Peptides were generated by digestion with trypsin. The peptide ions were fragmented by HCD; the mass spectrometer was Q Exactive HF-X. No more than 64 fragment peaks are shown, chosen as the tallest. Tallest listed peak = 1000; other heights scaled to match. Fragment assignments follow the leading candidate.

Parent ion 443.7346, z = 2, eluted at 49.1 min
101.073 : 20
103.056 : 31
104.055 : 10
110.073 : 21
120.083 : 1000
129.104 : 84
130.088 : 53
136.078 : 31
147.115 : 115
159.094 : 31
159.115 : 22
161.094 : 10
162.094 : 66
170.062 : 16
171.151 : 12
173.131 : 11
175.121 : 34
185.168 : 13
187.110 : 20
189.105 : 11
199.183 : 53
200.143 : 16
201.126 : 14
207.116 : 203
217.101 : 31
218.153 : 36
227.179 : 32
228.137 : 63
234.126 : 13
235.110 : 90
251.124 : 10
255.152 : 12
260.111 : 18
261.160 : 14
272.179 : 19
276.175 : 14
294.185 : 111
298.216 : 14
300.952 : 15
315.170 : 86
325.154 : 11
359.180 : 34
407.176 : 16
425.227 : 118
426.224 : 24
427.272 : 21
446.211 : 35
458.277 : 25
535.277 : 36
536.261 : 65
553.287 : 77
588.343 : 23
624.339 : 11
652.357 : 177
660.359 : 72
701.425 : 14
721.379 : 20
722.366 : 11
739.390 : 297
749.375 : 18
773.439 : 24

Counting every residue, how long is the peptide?
Number of residues: 7.

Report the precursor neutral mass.
Computed: 885.455 Da. Method: (m/z − 1.00728) × 2.

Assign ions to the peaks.
147.115  y1 +K
294.185  y2 +F
739.390  y6
276.175  b2 +FK
536.261  b4 +EM
129.104  y1-H2O
130.088  y1-NH3
721.379  y6-H2O
722.366  y6-NH3
446.211  internal KEMG
104.055  imm(M)
120.083  imm(F)

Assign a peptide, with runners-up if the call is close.
1. FKEMGFK	probable, 95%